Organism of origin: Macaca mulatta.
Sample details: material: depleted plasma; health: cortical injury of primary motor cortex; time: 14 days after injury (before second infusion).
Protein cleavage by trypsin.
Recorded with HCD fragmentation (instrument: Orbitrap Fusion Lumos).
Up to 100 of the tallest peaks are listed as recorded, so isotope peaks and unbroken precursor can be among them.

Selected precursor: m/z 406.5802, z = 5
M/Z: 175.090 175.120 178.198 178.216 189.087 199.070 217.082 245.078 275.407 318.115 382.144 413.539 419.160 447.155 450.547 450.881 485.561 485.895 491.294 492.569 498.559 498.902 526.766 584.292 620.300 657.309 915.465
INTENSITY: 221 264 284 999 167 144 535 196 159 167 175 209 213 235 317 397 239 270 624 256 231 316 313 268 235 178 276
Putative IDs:
1. MADEAGSEADHEGTHSTKR: 90%
Mods: none
Monoisotopic mass: 2027.8603 Da
Precursor error: +2.1 ppm
Bond coverage: 8 of 18
Residues whose order the peaks leave open: M1-D3, A5-G6, S7-E8, A9-D10, E12-H15, S16-K18
Annotation:
a2+: 175.090
y1+: 175.120
b3+: 318.115
y11+++: 413.539
a4+: 419.160
b4+: 447.155
y13+++: 485.561
y13+++ isotope: 485.895
y4+: 491.294
y9++: 526.766
y8+: 915.465